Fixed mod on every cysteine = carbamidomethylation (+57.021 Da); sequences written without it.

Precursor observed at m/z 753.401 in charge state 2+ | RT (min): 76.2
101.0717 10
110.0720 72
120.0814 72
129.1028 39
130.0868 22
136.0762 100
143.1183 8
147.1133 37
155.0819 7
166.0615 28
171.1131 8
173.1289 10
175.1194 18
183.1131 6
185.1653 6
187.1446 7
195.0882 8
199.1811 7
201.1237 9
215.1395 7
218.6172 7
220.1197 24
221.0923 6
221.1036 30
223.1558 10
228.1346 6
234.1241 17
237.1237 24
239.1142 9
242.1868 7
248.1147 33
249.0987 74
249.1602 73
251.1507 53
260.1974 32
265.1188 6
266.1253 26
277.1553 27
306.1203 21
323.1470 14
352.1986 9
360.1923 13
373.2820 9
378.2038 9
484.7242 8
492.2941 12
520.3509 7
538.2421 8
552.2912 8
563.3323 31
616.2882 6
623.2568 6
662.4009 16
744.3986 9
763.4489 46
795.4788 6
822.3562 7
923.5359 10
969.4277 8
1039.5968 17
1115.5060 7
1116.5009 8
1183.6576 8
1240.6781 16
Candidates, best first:
  QHGPYGAGAFFILK, probability 0.99
Elemental formula: C73H104N18O17; Theoretical neutral mass: 1504.7827 Da; Intensity explained: 55%; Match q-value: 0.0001; Protein: Distal membrane-arm assembly complex protein 2 (DMAC2, Q9NW81); Residues: 80-93; Species: Homo sapiens; Order not fixed by the main ion series: Q1-H2, P4-Y5, G6-A7, G8-F10
Fragment ions:
ion	m/z
a1	101.07
imm. H	110.07
imm. F	120.08
y1-H2O	129.10
y1-NH3	130.09
imm. Y	136.08
y1	147.11
internal-GP	155.08
internal-HG	195.09
internal-YG	221.09
y2-H2O	242.19
b2-H2O	248.11
b2-NH3	249.10
y2	260.20
b2	266.13
b3-NH3	306.12
b3	323.15
y3	373.28
b10-H2O^2	484.72
y4	520.35
b6-NH3	623.26
precursor-H2O^2	744.40
y7	795.48
b9-NH3	822.36
y9	923.54
b10-NH3	969.43
b11-H2O	1115.51
b11-NH3	1116.50
y11	1183.66
y12	1240.68

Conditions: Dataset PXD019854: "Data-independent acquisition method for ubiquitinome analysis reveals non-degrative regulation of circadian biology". Taxon: Homo sapiens. Lysis in SDC buffer, reduction/alkylation, trypsin/LysC digestion; basic reversed-phase fractionation into 96 fractions concatenated into pools; K-ε-GG antibody diGly enrichment; nanoLC (50 cm C18) on Q Exactive HF-X, DDA Top12 HCD for library. The sample: strain: U2OS; material: cells; treatment: MG132 (proteasome inhibitor); dose: 10 µM; time: 4 h; medium: DMEM with 10% fetal bovine serum; extract: diGly (K-ε-GG) antibody enrichment; fraction: pool P1. Digestion protease: trypsin. Fragmentation was carried out by HCD.